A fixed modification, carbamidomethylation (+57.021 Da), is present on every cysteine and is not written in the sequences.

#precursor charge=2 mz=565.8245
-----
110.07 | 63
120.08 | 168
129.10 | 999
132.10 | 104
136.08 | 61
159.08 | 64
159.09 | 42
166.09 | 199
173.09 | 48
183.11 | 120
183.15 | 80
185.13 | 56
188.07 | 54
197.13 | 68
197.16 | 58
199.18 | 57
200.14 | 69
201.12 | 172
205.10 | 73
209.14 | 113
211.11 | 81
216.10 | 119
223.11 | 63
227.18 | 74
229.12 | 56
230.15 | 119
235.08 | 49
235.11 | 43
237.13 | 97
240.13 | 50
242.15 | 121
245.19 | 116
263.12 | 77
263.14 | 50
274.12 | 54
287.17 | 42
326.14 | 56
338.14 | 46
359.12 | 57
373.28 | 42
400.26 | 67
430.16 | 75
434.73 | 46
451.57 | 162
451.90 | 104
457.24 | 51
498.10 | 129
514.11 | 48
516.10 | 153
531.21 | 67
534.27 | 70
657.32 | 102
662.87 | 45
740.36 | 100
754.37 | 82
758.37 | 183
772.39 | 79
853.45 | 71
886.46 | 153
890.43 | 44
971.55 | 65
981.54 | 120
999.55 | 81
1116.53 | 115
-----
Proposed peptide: KVNDEATKLL
Reliability: 99%
Chemical formula: C49H87N13O17
Theoretical neutral mass: 1129.6343 Da
Matched intensity: 20%
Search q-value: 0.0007
From protein: Trifunctional enzyme subunit alpha, mitochondrial (ech-1.2, Q9GYT0)
Organism: Caenorhabditis elegans
Termini: one end was not made by the enzyme
Order not fixed by the main ion series: K1-D4, E5-A6
Labelled peaks: b7 (758.37), b8 (886.46), b9-H2O (981.54), y2 (245.19), y1 (132.10), b6 (657.32), b7-H2O (740.36), b9 (999.55), y2-H2O (227.18), a9 (971.55), b4 (457.24), b8-H2O^2+ (434.73), y3 (373.28)

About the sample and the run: Species of origin: Caenorhabditis elegans. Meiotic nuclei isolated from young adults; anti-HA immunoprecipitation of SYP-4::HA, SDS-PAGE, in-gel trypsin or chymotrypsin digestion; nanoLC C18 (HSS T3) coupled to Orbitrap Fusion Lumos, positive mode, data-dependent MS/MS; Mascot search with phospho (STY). Conditions of this sample: strain: syp-4::ha(ie29); gfp::cosa-1(meIs8); genotype: HA-tagged SYP-4, GFP-tagged COSA-1; material: meiotic nuclei from germline; time: young adult (48 hours after L1); medium: peptone-enriched nematode growth medium with E. coli OP50; treatment: bait: anti-HA antibody (SYP-4::HA); extract: anti-HA immunoprecipitation, in-gel digestion. Proteins were proteolysed with chymotrypsin.